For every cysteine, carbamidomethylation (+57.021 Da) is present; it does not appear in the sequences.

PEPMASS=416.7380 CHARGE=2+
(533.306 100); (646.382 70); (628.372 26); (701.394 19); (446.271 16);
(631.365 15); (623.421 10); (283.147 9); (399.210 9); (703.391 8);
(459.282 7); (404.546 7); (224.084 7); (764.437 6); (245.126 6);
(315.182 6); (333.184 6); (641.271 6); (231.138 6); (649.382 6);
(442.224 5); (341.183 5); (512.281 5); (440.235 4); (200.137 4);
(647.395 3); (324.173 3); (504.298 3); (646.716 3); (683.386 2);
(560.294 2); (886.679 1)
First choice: WLSIASR
Confidence: 99%
Modified residues: none
Molecular formula: C38H61N11O10
Calculated monoisotopic mass: 831.4603 Da
Mass error: +1.4 ppm
Intensity explained: 60%
Bond coverage: 4 of 6
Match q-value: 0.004
Species: Flavobacterium johnsoniae
Termini: one end was not made by the enzyme
Stretches of unproven order: A5-R7
Fragment annotation: 245.126 y_2-NH3+; 315.182 y_3-H2O+; 333.184 y_3+; 446.271 y_4+; 533.306 y_5+; 628.372 y_6-H2O+; 646.382 y_6+

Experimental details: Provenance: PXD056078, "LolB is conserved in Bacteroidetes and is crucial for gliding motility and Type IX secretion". The sample originates from Flavobacterium johnsoniae. The protease here was trypsin. Measurements were performed with timsTOF Pro as the instrument.